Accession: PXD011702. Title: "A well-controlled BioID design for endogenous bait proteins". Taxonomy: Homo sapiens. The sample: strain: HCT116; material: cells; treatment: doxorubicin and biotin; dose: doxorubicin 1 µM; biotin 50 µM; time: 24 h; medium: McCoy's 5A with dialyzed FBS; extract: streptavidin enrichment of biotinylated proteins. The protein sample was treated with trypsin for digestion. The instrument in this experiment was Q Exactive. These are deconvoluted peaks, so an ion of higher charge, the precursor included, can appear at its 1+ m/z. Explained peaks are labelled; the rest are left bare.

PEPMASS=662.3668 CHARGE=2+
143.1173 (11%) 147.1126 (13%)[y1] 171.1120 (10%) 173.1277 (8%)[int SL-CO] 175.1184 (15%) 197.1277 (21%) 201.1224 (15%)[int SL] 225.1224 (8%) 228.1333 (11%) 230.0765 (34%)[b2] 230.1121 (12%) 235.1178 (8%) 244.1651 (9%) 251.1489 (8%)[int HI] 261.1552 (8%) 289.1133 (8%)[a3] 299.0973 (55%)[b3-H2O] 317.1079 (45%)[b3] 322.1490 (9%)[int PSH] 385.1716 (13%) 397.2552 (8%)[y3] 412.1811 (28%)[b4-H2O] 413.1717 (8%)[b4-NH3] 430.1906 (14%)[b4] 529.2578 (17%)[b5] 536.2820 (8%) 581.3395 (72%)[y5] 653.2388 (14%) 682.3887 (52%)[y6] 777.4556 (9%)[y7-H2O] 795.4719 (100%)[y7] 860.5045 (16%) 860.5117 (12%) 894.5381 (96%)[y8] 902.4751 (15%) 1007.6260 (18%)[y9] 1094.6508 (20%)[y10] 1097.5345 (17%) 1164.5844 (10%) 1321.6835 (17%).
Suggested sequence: DNSLVLTPSHIK
Est. probability: 99%
Elemental formula: C58H98N16O19 | Matched intensity: 73% | Cleavages seen: 8 of 11 | Protein: Cyclin-dependent kinase 7 (CDK7, P50613) | Position in protein: 104-115 | Taxon: Homo sapiens | Measured neutral mass: 1322.719 Da | Residues whose order the peaks leave open: D1-N2, P8-S9, H10-I11